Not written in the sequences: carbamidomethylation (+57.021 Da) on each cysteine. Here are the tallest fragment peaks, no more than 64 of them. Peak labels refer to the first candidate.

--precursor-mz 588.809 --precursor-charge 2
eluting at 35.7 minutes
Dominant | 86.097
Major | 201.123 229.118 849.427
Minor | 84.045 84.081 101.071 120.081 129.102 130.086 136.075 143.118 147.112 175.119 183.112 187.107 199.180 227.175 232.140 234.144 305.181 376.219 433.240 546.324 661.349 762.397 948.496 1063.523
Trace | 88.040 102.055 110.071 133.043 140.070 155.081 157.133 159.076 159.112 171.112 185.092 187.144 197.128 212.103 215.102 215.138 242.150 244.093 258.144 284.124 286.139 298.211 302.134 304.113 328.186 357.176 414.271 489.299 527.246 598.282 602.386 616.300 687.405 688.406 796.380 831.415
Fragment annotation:
| m/z | ion |
|---|---|
| 147.112 | y(1)+ |
| 234.144 | y(2)+ |
| 305.181 | y(3)+ |
| 376.219 | y(4)+ |
| 433.240 | y(5)+ |
| 546.324 | y(6)+ |
| 661.349 | y(7)+ |
| 762.397 | y(8)+ |
| 849.427 | y(9)+ |
| 948.496 | y(10)+ |
| 1063.523 | y(11)+ |
| 229.118 | b(2)+ |
| 328.186 | b(3)+ |
| 129.102 | y(1)-H2O+ |
| 130.086 | y(1)-NH3+ |
| 831.415 | y(9)-H2O+ |
| 201.123 | a(2)+ |
| 143.118 | int(LG-CO) |
| 159.076 | int(AS) |
| 159.112 | int(VS-CO) |
| 171.112 | int(LG) |
| 187.107 | int(VS) |
| 215.102 | int(DV) |
| 242.150 | int(LGA) |
| 284.124 | int(DVS-H2O) |
| 286.139 | int(DLG) |
| 302.134 | int(DVS) |
| 304.113 | int(STD) |
| 357.176 | int(DLGA) |
| 84.081 | imm K-NH3 |
| 86.097 | imm L/I |
| 88.040 | imm D |
ID: IDVSTDLGAASK [0.99]
Molecular formula: C49H85N13O20; Monoisotopic mass: 1175.6034 Da; Matched intensity: 75%; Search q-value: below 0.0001; From protein: GST N-terminal domain-containing protein (PTTT1_LOCUS47214, A0A8J9SF79); Residues: 29-40; Protein's organism: Phaeodactylum tricornutum; Neutral mass: 1175.603 Da; Order not fixed by the main ion series: none

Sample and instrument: Sample organism: Phaeodactylum tricornutum. Cells grown in Mf medium, then 3 days iron-deficient ± 1 µM Ga(III)-DFCH; sonication with digitonin, acetone precipitation, trypsin digestion, ZipTip desalting; nanoLC C18 50 cm, 2 h gradient, Q Exactive Plus, HCD Top20 DDA. Enzymatic digestion was performed using trypsin. Run on Q Exactive Plus.